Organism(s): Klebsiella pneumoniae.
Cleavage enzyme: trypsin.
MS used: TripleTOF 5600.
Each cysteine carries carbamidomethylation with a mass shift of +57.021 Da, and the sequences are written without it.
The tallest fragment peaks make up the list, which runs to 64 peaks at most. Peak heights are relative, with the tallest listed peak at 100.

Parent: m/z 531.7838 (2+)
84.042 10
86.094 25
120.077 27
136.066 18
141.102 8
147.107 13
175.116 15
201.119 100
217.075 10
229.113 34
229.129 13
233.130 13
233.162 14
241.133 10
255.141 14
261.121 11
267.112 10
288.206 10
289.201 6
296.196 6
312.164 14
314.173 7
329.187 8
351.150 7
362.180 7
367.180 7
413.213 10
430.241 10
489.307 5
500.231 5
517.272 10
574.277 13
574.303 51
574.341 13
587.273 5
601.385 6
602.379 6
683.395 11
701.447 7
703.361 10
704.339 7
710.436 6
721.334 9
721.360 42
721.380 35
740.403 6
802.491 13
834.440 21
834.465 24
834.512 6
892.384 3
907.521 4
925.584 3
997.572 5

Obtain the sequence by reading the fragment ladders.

Charge 2+ and m/z 531.7838 put the neutral mass of the precursor at 1061.553 Da.

y series | from C-terminus | start H2O + H+ (19.018):
y1 175.116: +156.098 = R
y3 329.187: +154.071 = a mass that would fit G + P
y4 430.241: +101.054 = T
y5 517.272: +87.031 = S
y6 574.303: +57.031 = G
y7 721.360: +147.057 = F
y8 834.440: +113.080 = L/I
Delta mass, final y ion to intact peptide (MH+): 228.12 = a mass that would fit D + L/I, or E + V

Result: <gap 228.12>LFGST<gap 154.071>R, incomplete where a mass is shown. Read L as L or I.

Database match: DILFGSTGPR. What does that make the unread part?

DI weighs 228.111, for the gap of 228.12.
GP weighs 154.074, for the gap of 154.071.
The peptide's calculated mass is 1061.551 Da.

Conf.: 99%
Peaks accounted for:
* 86.094 = imm(L/I)
* 175.116 = y1+
* 255.141 = y2-NH3+
* 312.164 = y3-NH3+
* 329.187 = y3+
* 413.213 = y4-NH3+
* 430.241 = y4+
* 517.272 = y5+
* 574.303 = y6+
* 703.361 = y7-H2O+
* 704.339 = y7-NH3+
* 721.360 = y7+
* 834.440 = y8+